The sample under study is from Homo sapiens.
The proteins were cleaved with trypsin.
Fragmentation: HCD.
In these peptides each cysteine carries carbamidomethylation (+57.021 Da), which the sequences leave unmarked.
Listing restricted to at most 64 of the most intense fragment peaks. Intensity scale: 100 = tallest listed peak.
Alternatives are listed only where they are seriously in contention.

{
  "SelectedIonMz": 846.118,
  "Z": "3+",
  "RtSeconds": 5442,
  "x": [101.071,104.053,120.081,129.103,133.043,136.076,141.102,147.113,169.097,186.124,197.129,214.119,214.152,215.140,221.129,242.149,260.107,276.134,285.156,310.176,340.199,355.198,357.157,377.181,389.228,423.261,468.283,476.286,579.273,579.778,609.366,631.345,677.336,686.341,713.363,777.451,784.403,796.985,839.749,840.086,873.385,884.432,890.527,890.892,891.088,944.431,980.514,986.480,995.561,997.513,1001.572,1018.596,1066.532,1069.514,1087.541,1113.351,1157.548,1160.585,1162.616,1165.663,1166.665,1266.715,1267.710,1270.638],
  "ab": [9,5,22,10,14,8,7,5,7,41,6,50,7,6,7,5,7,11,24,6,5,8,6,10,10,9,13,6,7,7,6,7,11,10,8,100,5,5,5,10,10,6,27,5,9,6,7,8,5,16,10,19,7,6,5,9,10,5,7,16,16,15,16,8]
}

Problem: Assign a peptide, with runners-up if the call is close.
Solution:
1) NVAPNKEMLCITFQIPASVLYK	99%

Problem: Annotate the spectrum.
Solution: {"immonium Q": 101.071, "immonium M": 104.053, "immonium F": 120.081, "y1-H2O": 129.103, "immonium C(cam)": 133.043, "immonium Y": 136.076, "int. AP-CO": 141.102, "y1": 147.113, "int. AP": 169.097, "a2": 186.124, "int. IT-H2O": 197.129, "b2": 214.119, "int. IT": 215.140, "int. QI": 242.149, "int. FQ": 276.134, "b3": 285.156, "y2": 310.176, "int. PNK": 340.199, "int. PASV": 355.198, "int. TFQ": 377.181, "y7(2+)": 389.228, "y3": 423.261, "int. PASVL": 468.283, "b10(2+)": 579.273, "b10(2+)+i": 579.778, "y5": 609.366, "int. PASVLY": 631.345, "b12-H2O(2+)": 677.336, "b12(2+)": 686.341, "int. PNKEML": 713.363, "y7": 777.451, "b8": 884.432, "y8": 890.527, "b9": 997.513, "y9-NH3": 1001.572, "y9": 1018.596, "b10": 1157.548, "y10": 1165.663, "y10+i": 1166.665, "y11": 1266.715, "y11+i": 1267.710, "b11": 1270.638}

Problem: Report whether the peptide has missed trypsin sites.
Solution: The peptide has 1, after K6.

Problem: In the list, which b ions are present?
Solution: b2, b3, b8, b9, b10, b11 and b12.

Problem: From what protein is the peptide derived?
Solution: tRNA (guanine(37)-N(1))-methyltransferase (TRMT5, Q32P41), residues 454 to 475.